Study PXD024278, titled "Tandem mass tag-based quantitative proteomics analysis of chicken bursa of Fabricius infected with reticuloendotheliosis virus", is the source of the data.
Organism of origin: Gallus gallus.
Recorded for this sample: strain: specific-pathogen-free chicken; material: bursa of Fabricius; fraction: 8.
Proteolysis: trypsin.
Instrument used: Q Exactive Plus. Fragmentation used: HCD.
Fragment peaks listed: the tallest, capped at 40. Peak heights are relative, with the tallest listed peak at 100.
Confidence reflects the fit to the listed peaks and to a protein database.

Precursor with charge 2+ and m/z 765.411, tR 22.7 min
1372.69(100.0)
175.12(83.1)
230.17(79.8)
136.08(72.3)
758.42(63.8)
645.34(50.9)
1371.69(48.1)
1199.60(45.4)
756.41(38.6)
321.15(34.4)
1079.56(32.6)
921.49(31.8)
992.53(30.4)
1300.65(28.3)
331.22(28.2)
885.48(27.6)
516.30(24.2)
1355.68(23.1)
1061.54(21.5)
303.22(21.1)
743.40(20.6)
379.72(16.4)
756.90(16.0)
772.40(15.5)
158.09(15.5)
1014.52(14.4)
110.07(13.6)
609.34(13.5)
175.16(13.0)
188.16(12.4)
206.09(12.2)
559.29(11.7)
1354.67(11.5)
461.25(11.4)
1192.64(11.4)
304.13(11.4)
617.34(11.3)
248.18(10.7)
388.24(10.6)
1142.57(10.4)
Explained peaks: y1+ +R (175.12), y5+ (609.34), y6+ +Y (772.40), y7+ +L (885.48), y8+ +E (1014.52), y9+ +Q (1142.57), y10+ +G (1199.60), b1+ +(tmt)-T (331.22), b2+ +G (388.24), b3+ +Q (516.30), b4+ +E (645.34), b5+ +L (758.42), b6+ +Y (921.49), b7+ +A (992.53), b8+ +S (1079.56), b9+ +L (1192.64), y1-NH3+ (158.09), y2-NH3+ (321.15), b8-H2O+ (1061.54), a1+ (303.22), a4+ (617.34), prec-H2O++ (756.41), prec-NH3++ (756.90), imm Y (136.08), intact tag (230.17)
First choice: (tmt)-TGQELYASLYR
Reliability: 99%
Other contenders: -
Modifications: a TMT 6/10/11-plex tag on the N-terminus
Elemental formula: C66[13C]4H109N16[15N]O21
Calculated monoisotopic mass: 1528.8088 Da
Explained intensity: 70%
Backbone bonds with an ion: 10 of 10
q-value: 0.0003
Protein: WDFY family member 4 (WDFY4, A0A8V0Z5Y1)
Protein positions: 2249-2259
Residues whose order the peaks leave open: none